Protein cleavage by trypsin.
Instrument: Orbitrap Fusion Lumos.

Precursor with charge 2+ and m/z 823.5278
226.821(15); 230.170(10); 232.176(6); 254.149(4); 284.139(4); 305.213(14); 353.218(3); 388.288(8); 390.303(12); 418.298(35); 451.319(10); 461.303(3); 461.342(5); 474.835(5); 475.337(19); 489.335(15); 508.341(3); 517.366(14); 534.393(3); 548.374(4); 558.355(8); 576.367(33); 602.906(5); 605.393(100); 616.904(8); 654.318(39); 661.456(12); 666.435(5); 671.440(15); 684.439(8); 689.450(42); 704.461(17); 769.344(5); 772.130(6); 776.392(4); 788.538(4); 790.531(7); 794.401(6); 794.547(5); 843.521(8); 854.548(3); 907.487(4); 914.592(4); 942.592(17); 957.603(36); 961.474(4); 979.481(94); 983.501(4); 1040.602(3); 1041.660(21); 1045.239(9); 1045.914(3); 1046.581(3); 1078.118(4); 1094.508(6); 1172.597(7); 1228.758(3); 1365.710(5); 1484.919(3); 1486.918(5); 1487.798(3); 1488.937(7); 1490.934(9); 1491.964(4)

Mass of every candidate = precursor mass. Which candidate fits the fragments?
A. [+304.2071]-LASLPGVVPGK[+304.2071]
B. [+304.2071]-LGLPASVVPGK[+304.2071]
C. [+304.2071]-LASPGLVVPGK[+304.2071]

Result: A, [+304.2071]-LASLPGVVPGK[+304.2071]. Matches (b and y ions) = 13 for A, 9 for B and 11 for C.

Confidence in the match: 99%
Peaks accounted for: 451.319 [y1], 508.341 [y2], 605.393 [y3], 704.461 [y4], 957.603 [y7], 1228.758 [y10], 418.298 [b1], 489.335 [b2], 576.367 [b3], 689.450 [b4], 843.521 [b6], 942.592 [b7], 1041.660 [b8], 558.355 [b3-H2O], 671.440 [b4-H2O], 390.303 [a1], 461.342 [a2], 548.374 [a3], 661.456 [a4], 914.592 [a7], 254.149 [int. PGV], 353.218 [int. PGVV], 305.213 [cleaved tag]
Apparently also in the isolation window: [+304.2071]-EGMATIYNENGEAVPVTVLR (3+), giving 684.439 [y6], 794.401 [b5], 854.548 [y8], 907.487 [b6], 1040.602 [y10]